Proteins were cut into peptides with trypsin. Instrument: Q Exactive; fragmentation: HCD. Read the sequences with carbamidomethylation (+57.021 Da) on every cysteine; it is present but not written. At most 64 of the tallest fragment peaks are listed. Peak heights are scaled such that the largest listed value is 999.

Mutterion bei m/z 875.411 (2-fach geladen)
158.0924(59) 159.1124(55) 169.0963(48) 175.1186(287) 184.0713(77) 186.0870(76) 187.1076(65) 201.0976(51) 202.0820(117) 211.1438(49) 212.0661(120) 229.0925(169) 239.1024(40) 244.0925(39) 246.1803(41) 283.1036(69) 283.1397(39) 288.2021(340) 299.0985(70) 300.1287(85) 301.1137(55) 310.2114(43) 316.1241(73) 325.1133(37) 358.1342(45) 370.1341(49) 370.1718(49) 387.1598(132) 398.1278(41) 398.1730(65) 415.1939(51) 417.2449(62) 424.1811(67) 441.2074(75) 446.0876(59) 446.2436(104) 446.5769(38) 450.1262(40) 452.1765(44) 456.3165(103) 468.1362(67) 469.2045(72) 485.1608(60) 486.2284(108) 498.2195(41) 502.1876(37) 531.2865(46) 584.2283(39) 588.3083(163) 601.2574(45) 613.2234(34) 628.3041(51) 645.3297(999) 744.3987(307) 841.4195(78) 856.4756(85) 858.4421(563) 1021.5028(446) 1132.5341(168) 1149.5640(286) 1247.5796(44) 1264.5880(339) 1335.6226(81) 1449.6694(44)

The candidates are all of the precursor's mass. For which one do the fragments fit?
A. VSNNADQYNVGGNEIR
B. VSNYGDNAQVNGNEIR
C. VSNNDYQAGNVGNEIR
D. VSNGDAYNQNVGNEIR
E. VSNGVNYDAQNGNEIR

Pick A, VSNNADQYNVGGNEIR.

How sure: 99%
Peak annotations:
y1-NH3 158.0924
a2 159.1124
b2-H2O 169.0963
y1 175.1186
internal SN-H2O 184.0713
internal NA 186.0870
b2 187.1076
internal NN-CO 201.0976
internal SN 202.0820
internal NN 229.0925
internal DQ 244.0925
b3-H2O 283.1397
y2 288.2021
internal NNA 300.1287
internal NAD 301.1137
internal SNN 316.1241
internal GGNE 358.1342
internal SNNA 387.1598
b4 415.1939
y3 417.2449
b5-NH3 469.2045
b5 486.2284
y4 531.2865
b6-NH3 584.2283
y5 588.3083
b6 601.2574
y6-NH3 628.3041
y6 645.3297
y7 744.3987
y8-NH3 841.4195
y8 858.4421
y9 1021.5028
y10-NH3 1132.5341
y10 1149.5640
y11 1264.5880
y12 1335.6226
y13 1449.6694